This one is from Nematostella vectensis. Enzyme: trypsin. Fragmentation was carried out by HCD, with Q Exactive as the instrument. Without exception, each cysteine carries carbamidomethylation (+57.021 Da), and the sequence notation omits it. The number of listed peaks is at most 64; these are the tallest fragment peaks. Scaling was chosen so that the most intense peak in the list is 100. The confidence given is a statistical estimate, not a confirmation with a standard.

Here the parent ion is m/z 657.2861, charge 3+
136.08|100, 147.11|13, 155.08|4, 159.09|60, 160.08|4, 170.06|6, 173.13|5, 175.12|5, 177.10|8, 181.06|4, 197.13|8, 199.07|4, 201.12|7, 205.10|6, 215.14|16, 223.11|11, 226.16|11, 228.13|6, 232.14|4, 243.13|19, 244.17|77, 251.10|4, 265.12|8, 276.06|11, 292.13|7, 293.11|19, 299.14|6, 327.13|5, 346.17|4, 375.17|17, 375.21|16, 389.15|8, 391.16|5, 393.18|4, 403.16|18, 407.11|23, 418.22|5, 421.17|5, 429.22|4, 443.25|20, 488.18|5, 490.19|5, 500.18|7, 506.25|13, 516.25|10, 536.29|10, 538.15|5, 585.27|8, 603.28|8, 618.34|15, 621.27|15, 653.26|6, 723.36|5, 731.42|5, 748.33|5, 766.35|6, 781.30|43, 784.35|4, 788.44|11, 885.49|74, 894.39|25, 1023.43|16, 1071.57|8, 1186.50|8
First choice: ESGFLSYYEICDMMPK, probability 99%
Modified residues: only the fixed ones
Precursor mass error: +2.9 ppm
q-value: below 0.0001
Neutral mass: 1968.836 Da
Order taken from the database: E1-F4, L5-Y7
Labelled peaks:
136.08|100 = imm. Y, 147.11|13 = y1, 155.08|4 = ?, 159.09|60 = ?, 160.08|4 = ?, 170.06|6 = ?, 173.13|5 = internal-LS-CO, 175.12|5 = ?, 177.10|8 = internal-GF-CO, 181.06|4 = ?, 197.13|8 = ?, 199.07|4 = b2-H2O, 201.12|7 = internal-LS, 205.10|6 = internal-GF, 215.14|16 = internal-EI-CO, 223.11|11 = internal-SY-CO, 226.16|11 = y2-H2O, 228.13|6 = ?, 232.14|4 = ?, 243.13|19 = internal-EI, 244.17|77 = y2, 251.10|4 = internal-SY, 265.12|8 = internal-YE-CO, 276.06|11 = internal-CD, 292.13|7 = internal-SGF, 293.11|19 = internal-YE, 299.14|6 = internal-YY-CO, 327.13|5 = internal-YY, 346.17|4 = ?, 375.17|17 = ?, 375.21|16 = y3, 389.15|8 = internal-ICD, 391.16|5 = y6²⁺, 393.18|4 = a4, 403.16|18 = b4-H2O, 407.11|23 = internal-CDM, 418.22|5 = ?, 421.17|5 = b4, 429.22|4 = ?, 443.25|20 = ?, 488.18|5 = ?, 490.19|5 = ?, 500.18|7 = ?, 506.25|13 = y4, 516.25|10 = b5-H2O, 536.29|10 = ?, 538.15|5 = internal-CDMM, 585.27|8 = ?, 603.28|8 = b6-H2O, 618.34|15 = ?, 621.27|15 = y5, 653.26|6 = ?, 723.36|5 = ?, 731.42|5 = ?, 748.33|5 = ?, 766.35|6 = b7-H2O, 781.30|43 = y6, 784.35|4 = b7, 788.44|11 = ?, 885.49|74 = ?, 894.39|25 = y7, 1023.43|16 = y8, 1071.57|8 = ?, 1186.50|8 = y9